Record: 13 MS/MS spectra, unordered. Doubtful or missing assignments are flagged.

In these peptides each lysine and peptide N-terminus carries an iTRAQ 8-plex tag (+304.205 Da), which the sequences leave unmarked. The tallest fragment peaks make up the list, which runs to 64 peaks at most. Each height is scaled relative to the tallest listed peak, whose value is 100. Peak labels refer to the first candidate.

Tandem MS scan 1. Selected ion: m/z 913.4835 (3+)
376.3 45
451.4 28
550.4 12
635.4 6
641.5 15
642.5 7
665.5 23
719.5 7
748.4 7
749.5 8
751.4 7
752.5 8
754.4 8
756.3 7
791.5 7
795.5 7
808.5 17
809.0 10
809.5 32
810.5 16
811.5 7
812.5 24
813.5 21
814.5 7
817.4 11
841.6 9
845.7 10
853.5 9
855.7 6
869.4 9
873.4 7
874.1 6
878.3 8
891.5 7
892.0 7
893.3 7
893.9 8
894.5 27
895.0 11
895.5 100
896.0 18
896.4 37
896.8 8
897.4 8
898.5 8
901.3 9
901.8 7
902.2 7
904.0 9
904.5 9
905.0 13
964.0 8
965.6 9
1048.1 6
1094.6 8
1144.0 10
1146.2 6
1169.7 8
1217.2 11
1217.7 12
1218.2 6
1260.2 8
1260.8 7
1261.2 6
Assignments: 376.3 [b_1] | 451.4 [y_1] | 550.4 [y_2] | 641.5 [b_4] | 665.5 [y_3] | 812.5 [y_4] | 965.6 [b_8] | 1094.6 [b_20++] | 1144.0 [b_21++] | 1169.7 [y_7]
Putative peptide: APPAPGAVSGSSGEVDELFDVK as its M+1 isotope [0.90]
Calculated mass: 2736.4431 Da
Share of listed intensity explained: 22%

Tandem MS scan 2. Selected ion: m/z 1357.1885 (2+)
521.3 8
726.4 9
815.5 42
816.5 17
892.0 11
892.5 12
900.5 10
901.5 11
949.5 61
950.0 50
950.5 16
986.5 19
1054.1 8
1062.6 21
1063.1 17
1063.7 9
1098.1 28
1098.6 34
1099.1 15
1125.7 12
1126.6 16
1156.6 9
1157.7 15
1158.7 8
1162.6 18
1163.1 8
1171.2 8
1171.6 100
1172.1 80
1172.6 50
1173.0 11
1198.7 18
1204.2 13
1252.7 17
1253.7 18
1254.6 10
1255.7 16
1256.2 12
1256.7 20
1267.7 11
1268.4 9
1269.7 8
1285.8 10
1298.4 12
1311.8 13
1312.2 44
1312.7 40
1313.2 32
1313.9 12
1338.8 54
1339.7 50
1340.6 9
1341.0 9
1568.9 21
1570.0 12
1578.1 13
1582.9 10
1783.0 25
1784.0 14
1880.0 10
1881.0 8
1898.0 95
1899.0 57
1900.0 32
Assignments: 521.3 [b_2] | 815.5 [y_8] | 816.5 [y_8 isotope] | 949.5 [b_13++] | 1062.6 [b_15++] | 1098.1 [b_16++] | 1126.6 [y_11-H2O] | 1171.6 [b_17++] | 1198.7 [b_6] | 1255.7 [b_19++] | 1267.7 [b_7-H2O] | 1285.8 [b_7] | 1312.2 [b_20++] | 1338.8 [b_8-H2O] | 1339.7 [b_8-H2O isotope] | 1568.9 [b_10] | 1570.0 [b_10 isotope] | 1783.0 [b_12] | 1784.0 [b_12 isotope] | 1880.0 [b_13-H2O] | 1898.0 [b_13] | 1899.0 [b_13 isotope]
Putative peptide: TDKSSASAPDVDDPEAFPALA as its M+1 isotope [0.99]
Calculated mass: 2711.3751 Da
Share of listed intensity explained: 50%

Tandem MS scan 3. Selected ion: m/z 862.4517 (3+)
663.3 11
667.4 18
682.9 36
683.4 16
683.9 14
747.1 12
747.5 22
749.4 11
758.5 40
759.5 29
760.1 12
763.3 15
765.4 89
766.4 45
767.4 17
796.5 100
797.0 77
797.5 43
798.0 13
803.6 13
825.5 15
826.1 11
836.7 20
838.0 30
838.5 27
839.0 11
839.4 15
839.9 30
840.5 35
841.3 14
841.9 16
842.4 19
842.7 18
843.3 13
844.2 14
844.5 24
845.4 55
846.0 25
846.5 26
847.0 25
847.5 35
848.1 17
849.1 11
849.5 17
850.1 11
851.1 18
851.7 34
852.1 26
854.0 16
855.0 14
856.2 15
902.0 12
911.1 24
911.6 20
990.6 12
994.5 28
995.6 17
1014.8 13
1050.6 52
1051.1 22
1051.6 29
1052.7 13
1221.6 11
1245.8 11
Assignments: 682.9 [b_10++] | 747.1 [b_11++] | 765.4 [y_7] | 766.4 [y_7 isotope] | 796.5 [b_12++] | 838.0 [b_13-H2O++] | 847.0 [b_13++] | 911.1 [b_14++] | 994.5 [y_9] | 995.6 [y_9 isotope] | 1050.6 [b_7] | 1221.6 [y_11]
Putative peptide: LLDFGSLSNLQVTQPTVGMNF [0.90]
Calculated mass: 2584.3514 Da
Share of listed intensity explained: 30%
Termini: one end was not made by the enzyme

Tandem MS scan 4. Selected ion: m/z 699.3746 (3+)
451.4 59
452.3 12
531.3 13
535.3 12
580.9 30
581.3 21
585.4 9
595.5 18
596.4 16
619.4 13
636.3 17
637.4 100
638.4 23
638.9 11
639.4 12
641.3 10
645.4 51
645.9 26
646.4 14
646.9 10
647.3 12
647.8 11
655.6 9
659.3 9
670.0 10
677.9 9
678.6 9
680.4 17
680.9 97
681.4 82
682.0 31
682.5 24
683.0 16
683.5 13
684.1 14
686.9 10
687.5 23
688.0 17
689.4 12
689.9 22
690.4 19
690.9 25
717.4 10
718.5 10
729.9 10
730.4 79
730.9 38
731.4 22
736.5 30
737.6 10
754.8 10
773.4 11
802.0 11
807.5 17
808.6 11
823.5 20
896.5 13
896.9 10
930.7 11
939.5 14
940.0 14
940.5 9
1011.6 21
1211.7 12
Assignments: 451.4 [y_1] | 452.3 [y_1 isotope] | 531.3 [b_7++] | 580.9 [b_8++] | 619.4 [y_3-H2O] | 637.4 [y_3] | 638.4 [y_3 isotope] | 645.4 [b_9++] | 680.9 [b_10++] | 718.5 [y_11++ or y_4-H2O] | 730.4 [b_11++] | 736.5 [y_4] | 737.6 [y_4 isotope] | 807.5 [y_5] | 808.6 [y_5 isotope] | 823.5 [b_13++]
Putative peptide: LQDAEEAVEAVN[Deamidated]AK [0.85]
Calculated mass: 2095.1258 Da
Share of listed intensity explained: 42%

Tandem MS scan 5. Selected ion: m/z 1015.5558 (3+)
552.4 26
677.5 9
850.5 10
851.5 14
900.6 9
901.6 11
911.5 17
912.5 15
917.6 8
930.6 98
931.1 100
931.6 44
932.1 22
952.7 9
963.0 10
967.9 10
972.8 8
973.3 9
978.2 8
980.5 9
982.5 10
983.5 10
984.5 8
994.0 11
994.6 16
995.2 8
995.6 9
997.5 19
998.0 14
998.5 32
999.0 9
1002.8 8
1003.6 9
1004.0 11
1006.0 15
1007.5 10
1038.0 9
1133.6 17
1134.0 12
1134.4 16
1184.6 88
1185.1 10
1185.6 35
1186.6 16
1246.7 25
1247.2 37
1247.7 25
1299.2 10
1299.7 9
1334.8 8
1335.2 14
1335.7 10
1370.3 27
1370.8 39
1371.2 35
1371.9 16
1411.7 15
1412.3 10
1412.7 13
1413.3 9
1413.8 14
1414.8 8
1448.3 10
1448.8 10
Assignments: no ion series assigned
Putative peptide: no peptide assigned

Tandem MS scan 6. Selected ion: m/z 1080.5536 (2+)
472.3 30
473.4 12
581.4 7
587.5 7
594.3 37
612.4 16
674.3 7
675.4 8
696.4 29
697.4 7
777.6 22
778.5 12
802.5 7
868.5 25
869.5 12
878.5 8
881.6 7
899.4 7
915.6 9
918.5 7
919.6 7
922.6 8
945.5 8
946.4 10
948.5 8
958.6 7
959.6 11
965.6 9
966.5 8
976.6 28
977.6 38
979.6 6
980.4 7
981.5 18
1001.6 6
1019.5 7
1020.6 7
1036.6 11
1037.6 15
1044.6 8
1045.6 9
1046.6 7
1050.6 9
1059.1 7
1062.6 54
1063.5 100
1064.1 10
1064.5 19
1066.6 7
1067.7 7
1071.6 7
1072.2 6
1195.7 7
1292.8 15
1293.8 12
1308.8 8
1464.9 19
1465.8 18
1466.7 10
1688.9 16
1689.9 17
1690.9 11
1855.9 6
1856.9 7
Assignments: 472.3 [y_4] | 473.4 [y_4 isotope] | 581.4 [b_2] | 587.5 [y_5] | 674.3 [y_6] | 696.4 [b_3] | 697.4 [b_3 isotope] | 802.5 [y_7] | 868.5 [b_5] | 869.5 [b_5 isotope] | 948.5 [y_8-NH3] | 965.6 [y_8] | 981.5 [b_6] | 1071.6 [precursor-H2O++] | 1195.7 [b_8] | 1292.8 [y_11] | 1293.8 [y_11 isotope] | 1464.9 [y_13] | 1465.8 [y_13 isotope] | 1688.9 [b_12] | 1689.9 [b_12 isotope] | 1855.9 [b_14-NH3] | 1856.9 [b_14-NH3 isotope]
Putative peptide: FEDGDLTLYQSN[Deamidated]AILR [0.98]
Calculated mass: 2159.1053 Da
Share of listed intensity explained: 34%

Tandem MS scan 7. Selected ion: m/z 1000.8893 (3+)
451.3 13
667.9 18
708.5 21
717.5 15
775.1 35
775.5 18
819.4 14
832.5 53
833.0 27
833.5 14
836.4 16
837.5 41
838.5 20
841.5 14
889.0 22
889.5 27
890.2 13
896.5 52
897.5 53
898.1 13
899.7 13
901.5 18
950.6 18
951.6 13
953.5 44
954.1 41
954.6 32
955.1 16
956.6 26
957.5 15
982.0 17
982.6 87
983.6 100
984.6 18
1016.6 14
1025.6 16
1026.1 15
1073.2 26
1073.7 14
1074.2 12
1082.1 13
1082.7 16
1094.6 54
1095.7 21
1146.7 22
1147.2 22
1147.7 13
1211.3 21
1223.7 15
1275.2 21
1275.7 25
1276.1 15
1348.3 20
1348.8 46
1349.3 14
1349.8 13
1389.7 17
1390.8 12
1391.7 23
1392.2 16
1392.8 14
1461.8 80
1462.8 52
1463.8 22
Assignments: 451.3 [y_1] | 667.9 [b_6++] | 708.5 [y_3] | 717.5 [b_7++ or y_10-H2O++] | 775.1 [b_8++ or y_11-H2O++] | 819.4 [y_4-H2O or b_2-NH3] | 832.5 [b_9++] | 836.4 [b_2] | 837.5 [y_4] | 838.5 [y_4 isotope] | 897.5 [y_13++] | 950.6 [y_5] | 951.6 [y_5 isotope] | 953.5 [b_11++] | 982.0 [b_12++] | 1025.6 [b_13++] | 1082.1 [b_14++] | 1094.6 [y_7] | 1095.7 [y_7 isotope] | 1146.7 [b_15++] | 1223.7 [y_8] | 1275.7 [b_17++]
Putative peptide: VKLEQQVDDLEGSLEQEK as its M+1 isotope [0.90]
Calculated mass: 2998.6591 Da
Share of listed intensity explained: 34%

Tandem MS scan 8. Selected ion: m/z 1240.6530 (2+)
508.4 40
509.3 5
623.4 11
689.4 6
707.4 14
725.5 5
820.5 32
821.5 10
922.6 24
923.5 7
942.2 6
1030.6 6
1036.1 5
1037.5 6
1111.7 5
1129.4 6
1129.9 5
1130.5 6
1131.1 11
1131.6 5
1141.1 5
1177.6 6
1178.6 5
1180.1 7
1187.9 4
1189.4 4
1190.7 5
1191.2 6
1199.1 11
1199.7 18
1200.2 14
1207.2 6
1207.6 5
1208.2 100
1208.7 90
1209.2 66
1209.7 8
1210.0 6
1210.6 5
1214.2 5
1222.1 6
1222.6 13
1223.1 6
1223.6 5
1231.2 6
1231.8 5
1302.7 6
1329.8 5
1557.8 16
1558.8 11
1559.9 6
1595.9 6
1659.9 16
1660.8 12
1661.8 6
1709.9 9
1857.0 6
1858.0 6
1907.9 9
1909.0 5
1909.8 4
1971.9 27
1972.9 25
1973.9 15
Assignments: 508.4 [y_2] | 509.3 [y_2 isotope] | 623.4 [y_3] | 689.4 [b_4-H2O] | 707.4 [b_4] | 725.5 [y_9++] | 820.5 [b_5] | 821.5 [b_5 isotope] | 922.6 [y_5] | 923.5 [y_5 isotope] | 1030.6 [b_7] | 1037.5 [y_6] | 1177.6 [b_8] | 1178.6 [b_8 isotope] | 1231.2 [precursor-H2O++] | 1302.7 [y_8] | 1557.8 [b_11] | 1558.8 [b_11 isotope] | 1659.9 [y_11] | 1660.8 [y_11 isotope] | 1857.0 [b_13] | 1858.0 [b_13 isotope] | 1971.9 [b_14] | 1972.9 [b_14 isotope]
Putative peptide: SVSELPIM[Oxidation]HQDWLN[Deamidated]GK as its M+1 isotope [0.90]
Calculated mass: 2478.3038 Da
Share of listed intensity explained: 38%

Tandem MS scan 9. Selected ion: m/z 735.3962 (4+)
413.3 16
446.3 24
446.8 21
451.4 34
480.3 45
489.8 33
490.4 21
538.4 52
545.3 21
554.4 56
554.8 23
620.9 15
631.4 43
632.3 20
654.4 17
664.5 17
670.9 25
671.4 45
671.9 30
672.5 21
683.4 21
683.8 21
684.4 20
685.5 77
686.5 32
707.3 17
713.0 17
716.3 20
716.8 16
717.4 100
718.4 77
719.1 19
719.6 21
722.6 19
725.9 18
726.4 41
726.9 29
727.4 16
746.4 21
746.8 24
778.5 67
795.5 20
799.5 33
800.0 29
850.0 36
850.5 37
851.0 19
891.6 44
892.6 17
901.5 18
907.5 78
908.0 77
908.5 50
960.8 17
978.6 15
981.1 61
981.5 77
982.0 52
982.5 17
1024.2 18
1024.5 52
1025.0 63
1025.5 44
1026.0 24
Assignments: 451.4 [y_1] | 538.4 [y_2] | 664.5 [b_3] | 671.4 [b_10++] | 685.5 [y_3] | 686.5 [y_3 isotope] | 778.5 [b_5] | 891.6 [b_6] | 978.6 [b_7] | 1024.5 [y_15++]
Putative peptide: LFVGGLSFDTNEQALEQVFSK as its M+1 isotope [0.30]; else LFVGGLSFDTNEQALEQ[Deamidated]VFSK [0.25]; else LFVGGLSFDTN[Deamidated]EQALEQVFSK [0.15]; else LFVGGLSFDTNEQ[Deamidated]ALEQVFSK [0.15]

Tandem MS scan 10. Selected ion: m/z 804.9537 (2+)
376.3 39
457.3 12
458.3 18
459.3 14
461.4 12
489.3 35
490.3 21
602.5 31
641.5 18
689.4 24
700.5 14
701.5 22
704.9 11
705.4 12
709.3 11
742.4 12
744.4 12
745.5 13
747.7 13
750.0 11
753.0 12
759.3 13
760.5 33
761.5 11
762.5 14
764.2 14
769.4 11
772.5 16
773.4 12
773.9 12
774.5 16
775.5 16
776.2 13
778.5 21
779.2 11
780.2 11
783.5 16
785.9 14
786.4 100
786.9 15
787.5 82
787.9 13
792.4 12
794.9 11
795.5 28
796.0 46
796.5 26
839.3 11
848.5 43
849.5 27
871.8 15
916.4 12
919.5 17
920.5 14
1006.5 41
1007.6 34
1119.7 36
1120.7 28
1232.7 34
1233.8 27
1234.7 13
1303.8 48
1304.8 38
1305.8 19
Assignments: 376.3 [b_1] | 461.4 [a_2] | 489.3 [b_2] | 602.5 [b_3] | 689.4 [b_4] | 742.4 [b_5-H2O] | 760.5 [b_5] | 761.5 [b_5 isotope] | 796.0 [precursor-H2O++] | 848.5 [y_6] | 849.5 [y_6 isotope] | 919.5 [y_7] | 1006.5 [y_8] | 1007.6 [y_8 isotope] | 1119.7 [y_9] | 1120.7 [y_9 isotope] | 1232.7 [y_10] | 1233.8 [y_10 isotope]
Putative peptide: ALLSAPWYLNR as its M+1 isotope [0.95]
Calculated mass: 1606.9138 Da
Share of listed intensity explained: 38%

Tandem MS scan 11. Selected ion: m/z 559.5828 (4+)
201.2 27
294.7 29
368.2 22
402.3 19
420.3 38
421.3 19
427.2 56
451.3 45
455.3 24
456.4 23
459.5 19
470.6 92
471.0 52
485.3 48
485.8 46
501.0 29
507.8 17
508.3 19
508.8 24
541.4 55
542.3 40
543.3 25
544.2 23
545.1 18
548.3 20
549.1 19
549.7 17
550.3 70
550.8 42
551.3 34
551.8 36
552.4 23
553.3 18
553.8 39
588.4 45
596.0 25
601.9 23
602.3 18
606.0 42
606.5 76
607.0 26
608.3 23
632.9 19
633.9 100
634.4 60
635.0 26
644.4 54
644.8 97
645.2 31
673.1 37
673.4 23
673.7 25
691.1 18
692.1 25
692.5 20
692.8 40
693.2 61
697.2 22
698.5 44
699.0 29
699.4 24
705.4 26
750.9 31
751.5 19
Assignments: 420.3 [b_1] | 451.3 [y_1] | 485.3 [y_5++] | 550.3 [b_9+++] | 588.4 [y_2] | 608.3 [b_3] | 633.9 [b_6++] | 750.9 [b_8++]
Putative peptide: N[Deamidated]GMILKPHFHK [0.95]
Calculated mass: 2234.3126 Da
Share of listed intensity explained: 18%

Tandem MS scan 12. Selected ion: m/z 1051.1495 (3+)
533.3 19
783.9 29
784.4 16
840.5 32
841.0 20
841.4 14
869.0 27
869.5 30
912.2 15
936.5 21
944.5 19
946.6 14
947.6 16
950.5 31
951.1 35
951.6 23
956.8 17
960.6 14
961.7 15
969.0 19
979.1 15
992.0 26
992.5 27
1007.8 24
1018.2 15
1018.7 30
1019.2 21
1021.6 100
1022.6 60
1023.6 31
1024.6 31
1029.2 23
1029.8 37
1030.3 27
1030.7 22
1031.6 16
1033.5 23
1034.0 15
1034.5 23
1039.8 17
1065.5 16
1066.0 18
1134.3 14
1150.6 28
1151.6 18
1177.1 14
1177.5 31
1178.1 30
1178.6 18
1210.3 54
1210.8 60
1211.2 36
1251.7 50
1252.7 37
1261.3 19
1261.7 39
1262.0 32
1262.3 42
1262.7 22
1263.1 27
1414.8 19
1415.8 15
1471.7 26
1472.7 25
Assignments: 533.3 [b_2] | 783.9 [b_10++ or y_13-H2O++] | 840.5 [b_11++] | 869.0 [b_12++] | 950.5 [b_13++] | 992.0 [b_14-H2O++] | 1021.6 [y_8] | 1022.6 [y_8 isotope] | 1065.5 [b_15++] | 1150.6 [y_9] | 1151.6 [y_9 isotope] | 1178.1 [b_17++] | 1251.7 [y_10] | 1252.7 [y_10 isotope] | 1414.8 [y_11] | 1415.8 [y_11 isotope] | 1471.7 [y_12] | 1472.7 [y_12 isotope]
Putative peptide: LDWSHNFTNM[Oxidation]LGYTEPQFTELMR as its M+1 isotope [0.20]; else LDWSHN[Deamidated]FTNM[Oxidation]LGYTEPQFTELMR [0.20]; else LDWSHNFTN[Deamidated]M[Oxidation]LGYTEPQFTELMR [0.15]; else LDWSHNFTNM[Oxidation]LGYTEPQ[Deamidated]FTELMR [0.15]

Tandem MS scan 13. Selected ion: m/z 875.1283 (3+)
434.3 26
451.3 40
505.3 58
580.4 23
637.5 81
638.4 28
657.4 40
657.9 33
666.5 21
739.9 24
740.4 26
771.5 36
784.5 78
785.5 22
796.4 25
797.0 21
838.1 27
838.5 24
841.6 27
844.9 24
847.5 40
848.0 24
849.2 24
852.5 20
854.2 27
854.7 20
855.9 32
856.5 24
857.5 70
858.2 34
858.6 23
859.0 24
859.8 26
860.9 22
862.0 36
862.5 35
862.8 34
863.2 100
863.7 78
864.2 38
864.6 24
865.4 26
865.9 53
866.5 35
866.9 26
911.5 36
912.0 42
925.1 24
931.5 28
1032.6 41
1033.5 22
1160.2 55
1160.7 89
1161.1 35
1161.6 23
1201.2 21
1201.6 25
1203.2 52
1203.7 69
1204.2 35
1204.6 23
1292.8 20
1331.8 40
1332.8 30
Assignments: 434.3 [b_1] | 451.3 [y_1] | 505.3 [b_2] | 580.4 [y_2] | 637.5 [y_3] | 638.4 [y_3 isotope] | 657.4 [b_10-H2O++] | 666.5 [b_10++] | 739.9 [b_11++] | 784.5 [y_4] | 785.5 [y_4 isotope] | 796.4 [b_12++] | 838.1 [b_13-H2O++] | 841.6 [a_6] | 911.5 [b_14-H2O++] | 931.5 [y_5] | 1032.6 [y_6] | 1033.5 [y_6 isotope] | 1292.8 [y_8] | 1331.8 [b_10] | 1332.8 [b_10 isotope]
Putative peptide: EAPGPIN[Deamidated]FTVFLTM[Oxidation]FGEK [0.80]

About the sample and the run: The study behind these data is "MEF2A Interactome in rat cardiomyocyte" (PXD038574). The material is from Rattus norvegicus. Affinity purification of Flag-tagged MEF2A from primary neonatal rat cardiomyocytes was used to define the MEF2A interactome. The peptides come from proteins digested with trypsin. The peptide ions were fragmented by CID; the mass spectrometer was Orbitrap Fusion. Fragment masses are of low resolution, good to about 0.5 m/z.